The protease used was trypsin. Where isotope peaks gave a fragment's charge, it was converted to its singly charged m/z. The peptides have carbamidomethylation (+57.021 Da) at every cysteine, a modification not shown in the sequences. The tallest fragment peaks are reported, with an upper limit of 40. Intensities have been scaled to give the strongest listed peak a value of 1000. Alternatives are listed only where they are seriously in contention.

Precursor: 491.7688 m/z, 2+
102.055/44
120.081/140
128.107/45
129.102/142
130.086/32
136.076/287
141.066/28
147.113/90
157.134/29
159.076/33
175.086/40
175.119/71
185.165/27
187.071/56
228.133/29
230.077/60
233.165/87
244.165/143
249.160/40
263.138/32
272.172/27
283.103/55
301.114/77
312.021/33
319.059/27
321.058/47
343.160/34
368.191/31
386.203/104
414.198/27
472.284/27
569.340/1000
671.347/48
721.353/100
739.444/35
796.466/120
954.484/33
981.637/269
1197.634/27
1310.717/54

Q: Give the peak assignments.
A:
m/z 175.119: y1 +R
m/z 272.172: y2 +P
m/z 472.284: y4 +SL
m/z 569.340: y5 +P
m/z 739.444: y7 +GL
m/z 796.466: y8 +G
m/z 187.071: b2 +AD
m/z 301.114: b4 +GG
m/z 414.198: b5 +L
m/z 283.103: b4-H2O
m/z 159.076: a2
m/z 386.203: a5
m/z 228.133: int. GGL
m/z 230.077: int. DGG
m/z 343.160: int. DGGL

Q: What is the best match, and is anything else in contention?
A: ADGGLPSLPR 0.99

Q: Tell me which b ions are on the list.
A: b2, b4 and b5.